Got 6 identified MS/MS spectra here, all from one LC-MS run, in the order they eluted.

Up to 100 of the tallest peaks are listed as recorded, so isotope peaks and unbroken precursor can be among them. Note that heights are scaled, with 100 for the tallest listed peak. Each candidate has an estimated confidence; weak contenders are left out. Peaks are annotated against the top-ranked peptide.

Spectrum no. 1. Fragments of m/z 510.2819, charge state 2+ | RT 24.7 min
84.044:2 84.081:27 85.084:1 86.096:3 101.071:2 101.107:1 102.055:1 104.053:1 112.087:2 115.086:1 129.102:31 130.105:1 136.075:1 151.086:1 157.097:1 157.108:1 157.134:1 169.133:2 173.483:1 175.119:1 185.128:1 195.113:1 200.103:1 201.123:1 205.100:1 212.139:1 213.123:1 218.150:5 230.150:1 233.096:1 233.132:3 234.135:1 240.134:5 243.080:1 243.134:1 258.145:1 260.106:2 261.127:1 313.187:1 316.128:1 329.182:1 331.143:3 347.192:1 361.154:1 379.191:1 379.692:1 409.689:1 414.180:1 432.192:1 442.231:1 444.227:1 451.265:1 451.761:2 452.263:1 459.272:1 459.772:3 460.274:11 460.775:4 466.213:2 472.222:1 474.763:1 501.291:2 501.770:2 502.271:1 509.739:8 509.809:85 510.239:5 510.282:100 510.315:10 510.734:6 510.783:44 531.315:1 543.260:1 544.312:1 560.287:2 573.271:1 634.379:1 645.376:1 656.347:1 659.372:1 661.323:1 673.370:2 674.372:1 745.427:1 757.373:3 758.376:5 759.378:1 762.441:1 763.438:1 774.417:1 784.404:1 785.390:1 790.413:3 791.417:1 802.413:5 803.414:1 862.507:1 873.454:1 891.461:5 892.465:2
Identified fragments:
m/z 84.044: imm E-H2O
m/z 84.081: imm K-NH3
m/z 85.084: imm K-NH3 isotope
m/z 86.096: imm L/I
m/z 101.071: imm Q
m/z 101.107: a1
m/z 102.055: imm E
m/z 104.053: imm M
m/z 201.123: y2-NH3
m/z 212.139: b2-H2O
m/z 213.123: b2-NH3
m/z 218.150: y2
m/z 230.150: b2
m/z 313.187: internal-QAL
m/z 329.182: y3-H2O
m/z 331.143: internal-MQA
m/z 347.192: y3
m/z 361.154: internal-TMQ
m/z 432.192: internal-TMQA
m/z 442.231: internal-QALE
m/z 444.227: internal-MQAL
m/z 460.274: y4
m/z 472.222: b4-NH3
m/z 501.770: precursor-NH3++
m/z 502.271: precursor-NH3++ isotope
m/z 510.282: precursor++
m/z 510.783: precursor++ isotope
m/z 531.315: y5
m/z 543.260: b5-NH3
m/z 560.287: b5
m/z 645.376: a6
m/z 656.347: b6-NH3
m/z 659.372: y6
m/z 673.370: b6
m/z 674.372: b6 isotope
m/z 774.417: a7
m/z 784.404: b7-H2O
m/z 785.390: b7-NH3
m/z 790.413: y7
m/z 791.417: y7 isotope
m/z 802.413: b7
m/z 803.414: b7 isotope
m/z 873.454: y8-H2O
m/z 891.461: y8
m/z 892.465: y8 isotope
Proposed peptide: KTMQALEKA
Reliability: 99%

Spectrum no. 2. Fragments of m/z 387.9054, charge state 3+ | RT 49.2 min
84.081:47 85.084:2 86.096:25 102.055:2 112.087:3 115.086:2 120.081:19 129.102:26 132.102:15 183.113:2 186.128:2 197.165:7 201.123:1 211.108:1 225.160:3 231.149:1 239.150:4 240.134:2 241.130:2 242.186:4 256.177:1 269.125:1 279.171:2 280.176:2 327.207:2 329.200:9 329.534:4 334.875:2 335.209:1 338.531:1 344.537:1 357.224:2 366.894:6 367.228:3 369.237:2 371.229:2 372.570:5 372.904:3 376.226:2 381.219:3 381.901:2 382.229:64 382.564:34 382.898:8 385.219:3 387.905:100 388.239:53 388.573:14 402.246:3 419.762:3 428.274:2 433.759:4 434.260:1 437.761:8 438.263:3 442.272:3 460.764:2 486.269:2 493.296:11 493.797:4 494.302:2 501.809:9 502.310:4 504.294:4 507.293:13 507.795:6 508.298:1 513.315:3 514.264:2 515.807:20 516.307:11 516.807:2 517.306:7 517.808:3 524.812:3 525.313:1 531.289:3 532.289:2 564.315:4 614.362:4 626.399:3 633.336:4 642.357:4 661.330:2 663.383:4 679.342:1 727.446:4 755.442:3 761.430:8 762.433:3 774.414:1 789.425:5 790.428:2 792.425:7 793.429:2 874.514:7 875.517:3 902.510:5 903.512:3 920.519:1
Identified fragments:
m/z 84.081: imm K-NH3
m/z 85.084: imm K-NH3 isotope
m/z 86.096: imm L/I
m/z 102.055: imm E
m/z 112.087: imm R-NH3
m/z 120.081: imm F
m/z 132.102: y1
m/z 225.160: b2-NH3
m/z 242.186: b2
m/z 256.177: internal-VR
m/z 279.171: y2
m/z 369.237: b6-NH3++
m/z 371.229: internal-LKE
m/z 381.901: precursor-H2O+++
m/z 382.229: precursor-NH3+++
m/z 382.564: precursor-NH3+++ isotope
m/z 382.898: precursor-NH3+++ 2nd isotope
m/z 385.219: internal-EVR
m/z 387.905: precursor+++
m/z 388.239: precursor+++ isotope
m/z 388.573: precursor+++ 2nd isotope
m/z 433.759: b7-NH3++
m/z 434.260: b7-NH3++ isotope
m/z 442.272: b7++
m/z 460.764: y7++
m/z 507.293: b8-NH3++
m/z 507.795: b8-NH3++ isotope
m/z 508.298: b8-NH3++ 2nd isotope
m/z 513.315: internal-KEVR
m/z 514.264: internal-EVRE
m/z 515.807: b8++
m/z 516.307: b8++ isotope
m/z 516.807: b8++ 2nd isotope
m/z 532.289: internal-VREF
m/z 564.315: y4
m/z 663.383: y5
m/z 774.414: y6-H2O
m/z 792.425: y6
m/z 793.429: y6 isotope
m/z 902.510: y7-H2O
m/z 903.512: y7-H2O isotope
m/z 920.519: y7
Proposed peptide: KLKEVREFL
Reliability: 99%

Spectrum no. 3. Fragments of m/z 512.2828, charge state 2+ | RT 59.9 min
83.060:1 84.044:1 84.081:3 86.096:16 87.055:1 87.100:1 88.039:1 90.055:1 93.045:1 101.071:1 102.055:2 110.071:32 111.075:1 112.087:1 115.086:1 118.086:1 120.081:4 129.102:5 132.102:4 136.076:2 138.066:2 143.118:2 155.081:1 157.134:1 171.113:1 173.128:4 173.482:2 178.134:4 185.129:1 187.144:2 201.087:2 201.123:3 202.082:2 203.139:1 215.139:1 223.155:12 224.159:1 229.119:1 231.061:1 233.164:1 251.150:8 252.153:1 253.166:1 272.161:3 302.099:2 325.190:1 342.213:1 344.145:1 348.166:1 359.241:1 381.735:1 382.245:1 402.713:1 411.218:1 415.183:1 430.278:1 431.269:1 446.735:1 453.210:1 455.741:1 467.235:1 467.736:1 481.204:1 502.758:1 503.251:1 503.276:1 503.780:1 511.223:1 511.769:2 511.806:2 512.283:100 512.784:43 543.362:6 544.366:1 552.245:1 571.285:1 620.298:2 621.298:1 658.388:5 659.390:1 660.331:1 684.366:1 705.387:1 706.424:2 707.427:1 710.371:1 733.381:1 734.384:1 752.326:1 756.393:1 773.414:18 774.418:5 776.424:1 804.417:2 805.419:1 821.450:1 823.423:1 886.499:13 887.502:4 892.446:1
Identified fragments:
m/z 86.096: imm L/I
m/z 87.100: imm L/I isotope
m/z 88.039: imm D
m/z 110.071: imm H
m/z 111.075: imm H isotope
m/z 112.087: imm R-NH3
m/z 132.102: y1
m/z 185.129: y2-H2O
m/z 201.123: internal-LD-CO
m/z 203.139: y2
m/z 223.155: a2
m/z 224.159: a2 isotope
m/z 229.119: internal-LD
m/z 231.061: internal-DD
m/z 251.150: b2
m/z 252.153: b2 isotope
m/z 302.099: internal-DDA
m/z 342.213: y3-NH3
m/z 344.145: internal-LDD
m/z 348.166: b3-H2O
m/z 359.241: y3
m/z 411.218: b7++
m/z 415.183: internal-LDDA
m/z 446.735: b8++
m/z 453.210: a4
m/z 481.204: b4
m/z 503.276: precursor-H2O++
m/z 503.780: precursor-H2O++ isotope
m/z 512.283: precursor++
m/z 512.784: precursor++ isotope
m/z 543.362: y5
m/z 544.366: y5 isotope
m/z 552.245: b5
m/z 658.388: y6
m/z 659.390: y6 isotope
m/z 756.393: y7-NH3
m/z 773.414: y7
m/z 774.418: y7 isotope
m/z 886.499: y8
m/z 887.502: y8 isotope
Proposed peptide: HLDDALRAL
Reliability: 99%

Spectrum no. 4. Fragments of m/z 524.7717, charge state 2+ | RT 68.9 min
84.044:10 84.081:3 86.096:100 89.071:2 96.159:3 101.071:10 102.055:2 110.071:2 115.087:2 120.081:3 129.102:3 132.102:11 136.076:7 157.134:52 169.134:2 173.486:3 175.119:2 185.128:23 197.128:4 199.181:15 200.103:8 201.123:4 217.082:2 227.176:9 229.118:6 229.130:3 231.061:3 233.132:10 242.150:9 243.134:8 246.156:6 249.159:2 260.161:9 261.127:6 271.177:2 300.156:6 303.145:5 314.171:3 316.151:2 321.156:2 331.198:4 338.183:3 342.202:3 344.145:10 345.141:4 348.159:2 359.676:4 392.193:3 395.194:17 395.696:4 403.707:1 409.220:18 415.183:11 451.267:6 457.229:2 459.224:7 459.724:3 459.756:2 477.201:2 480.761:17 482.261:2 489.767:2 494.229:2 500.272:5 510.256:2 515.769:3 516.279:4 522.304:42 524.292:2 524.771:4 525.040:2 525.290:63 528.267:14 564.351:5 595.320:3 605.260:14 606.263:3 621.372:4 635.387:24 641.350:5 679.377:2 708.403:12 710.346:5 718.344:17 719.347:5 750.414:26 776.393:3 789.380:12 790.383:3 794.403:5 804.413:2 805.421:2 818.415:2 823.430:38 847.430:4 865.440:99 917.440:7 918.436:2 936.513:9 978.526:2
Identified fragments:
m/z 84.044: imm E-H2O
m/z 86.096: imm L/I
m/z 101.071: imm Q
m/z 102.055: imm E
m/z 132.102: y1
m/z 197.128: b2-CH4SO
m/z 233.132: a2
m/z 242.150: y2-H2O
m/z 243.134: y2-NH3
m/z 260.161: y2
m/z 261.127: b2
m/z 314.171: y3-NH3
m/z 331.198: y3
m/z 345.141: internal-SEQ
m/z 348.159: b3
m/z 477.201: b4
m/z 515.769: precursor-H2O++
m/z 524.771: precursor++
m/z 605.260: b5
m/z 606.263: b5 isotope
m/z 718.344: b6
m/z 719.347: b6 isotope
m/z 789.380: b7
m/z 790.383: b7 isotope
m/z 917.440: b8
m/z 918.436: b8 isotope
Proposed peptide: M(+15.99)ISEQIAQL
Reliability: 99%
Probable co-eluting peptide: ALDDIIYRA, charge 2, m/z 525.29; its peaks: b2 185.128, y2 246.156, b3 300.156, y3 409.220, b4 415.183, y4 522.304, b5 528.267, y5 635.387, b6 641.350, y6 750.414, b7 804.413, y7 865.440, y8 978.526

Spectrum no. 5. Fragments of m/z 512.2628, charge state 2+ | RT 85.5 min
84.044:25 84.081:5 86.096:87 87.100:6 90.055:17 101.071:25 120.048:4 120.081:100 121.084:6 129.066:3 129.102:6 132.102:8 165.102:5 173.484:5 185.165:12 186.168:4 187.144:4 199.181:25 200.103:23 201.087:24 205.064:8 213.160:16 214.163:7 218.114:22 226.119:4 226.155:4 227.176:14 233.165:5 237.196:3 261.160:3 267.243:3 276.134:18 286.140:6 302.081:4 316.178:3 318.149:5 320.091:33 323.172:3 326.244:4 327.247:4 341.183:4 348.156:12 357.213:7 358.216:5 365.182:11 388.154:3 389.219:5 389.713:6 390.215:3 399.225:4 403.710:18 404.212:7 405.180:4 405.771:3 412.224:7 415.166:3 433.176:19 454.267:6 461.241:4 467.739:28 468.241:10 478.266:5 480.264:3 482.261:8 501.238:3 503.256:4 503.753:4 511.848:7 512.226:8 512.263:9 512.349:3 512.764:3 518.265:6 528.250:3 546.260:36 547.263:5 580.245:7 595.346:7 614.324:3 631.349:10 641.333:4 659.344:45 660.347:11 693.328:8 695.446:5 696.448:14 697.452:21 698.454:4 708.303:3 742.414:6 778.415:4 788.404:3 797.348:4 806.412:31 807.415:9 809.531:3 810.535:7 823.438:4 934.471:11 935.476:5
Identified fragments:
m/z 84.044: imm Q-NH3
m/z 86.096: imm L/I
m/z 87.100: imm L/I isotope
m/z 90.055: y1
m/z 101.071: imm Q
m/z 120.081: imm F
m/z 121.084: imm F isotope
m/z 199.181: a2
m/z 200.103: y2-H2O
m/z 201.087: y2-NH3
m/z 205.064: internal-GM(+15.99)
m/z 218.114: y2
m/z 227.176: b2
m/z 233.165: internal-IF-CO
m/z 261.160: internal-IF
m/z 276.134: internal-FQ
m/z 286.140: internal-LDG
m/z 318.149: internal-GM(+15.99)I
m/z 320.091: internal-DGM(+15.99)
m/z 348.156: y3-NH3
m/z 365.182: y3
m/z 389.219: internal-IFQ
m/z 399.225: b4
m/z 433.176: internal-LDGM(+15.99)
m/z 461.241: y4-NH3
m/z 478.266: y4
m/z 480.264: precursor-CH4SO++
m/z 482.261: b5-CH4SO
m/z 503.256: precursor-H2O++
m/z 512.263: precursor++
m/z 512.764: precursor++ isotope
m/z 518.265: a5
m/z 528.250: b5-H2O
m/z 546.260: b5
m/z 547.263: b5 isotope
m/z 595.346: b6-CH4SO
m/z 631.349: a6
m/z 641.333: b6-H2O
m/z 659.344: b6
m/z 660.347: b6 isotope
m/z 742.414: b7-CH4SO
m/z 778.415: a7
m/z 788.404: b7-H2O
m/z 797.348: y7
m/z 806.412: b7
m/z 807.415: b7 isotope
m/z 934.471: b8
m/z 935.476: b8 isotope
Proposed peptide: LLDGM(+15.99)IFQA
Reliability: 99%

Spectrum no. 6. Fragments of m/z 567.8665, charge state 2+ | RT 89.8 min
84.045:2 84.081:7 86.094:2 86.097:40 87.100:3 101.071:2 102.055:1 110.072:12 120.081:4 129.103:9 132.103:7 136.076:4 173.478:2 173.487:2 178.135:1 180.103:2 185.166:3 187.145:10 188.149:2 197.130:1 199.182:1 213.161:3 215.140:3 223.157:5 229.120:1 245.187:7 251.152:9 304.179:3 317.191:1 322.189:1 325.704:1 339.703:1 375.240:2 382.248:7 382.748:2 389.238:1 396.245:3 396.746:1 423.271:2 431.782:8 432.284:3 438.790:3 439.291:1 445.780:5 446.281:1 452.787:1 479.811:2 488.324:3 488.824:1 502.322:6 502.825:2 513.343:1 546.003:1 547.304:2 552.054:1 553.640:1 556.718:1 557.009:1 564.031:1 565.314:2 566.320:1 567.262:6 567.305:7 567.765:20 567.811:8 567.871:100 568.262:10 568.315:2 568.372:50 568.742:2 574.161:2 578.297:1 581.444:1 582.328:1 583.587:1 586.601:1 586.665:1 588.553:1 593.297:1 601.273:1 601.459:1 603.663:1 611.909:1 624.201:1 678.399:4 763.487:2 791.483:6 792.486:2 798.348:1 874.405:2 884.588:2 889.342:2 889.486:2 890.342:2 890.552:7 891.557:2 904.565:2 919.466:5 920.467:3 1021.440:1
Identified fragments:
m/z 84.081: imm K-NH3
m/z 86.097: imm L/I
m/z 87.100: imm L/I isotope
m/z 110.072: imm H
m/z 132.103: y1
m/z 185.166: internal-LV-CO
m/z 213.161: internal-LV
m/z 223.157: a2
m/z 229.120: internal-DL
m/z 245.187: y2
m/z 251.152: b2
m/z 304.179: b3-H2O
m/z 322.189: b3
m/z 339.703: b6++
m/z 396.245: b7++
m/z 396.746: b7++ isotope
m/z 445.780: b8++
m/z 446.281: b8++ isotope
m/z 502.322: b9++
m/z 502.825: b9++ isotope
m/z 547.304: b5-H2O
m/z 565.314: b5
m/z 566.320: b5 isotope
m/z 567.871: precursor++
m/z 568.372: precursor++ isotope
m/z 678.399: b6
m/z 763.487: a7
m/z 791.483: b7
m/z 792.486: b7 isotope
m/z 884.588: y8
m/z 890.552: b8
m/z 891.557: b8 isotope
Proposed peptide: HLAKDLLVLL
Reliability: 99%

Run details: The analysed material came from Homo sapiens. HLA-I complexes from SK-N-MC/HLA-A*02:01 cells were immunoprecipitated (bb7.2 then w6/32) and acid-eluted. Peptides were fractionated on monolithic C18 RP-HPLC into pools, then analysed label-free on an Orbitrap Fusion. Sample preparation did not include digestion with a protease. Spectra from Orbitrap Fusion, fragmentation method HCD.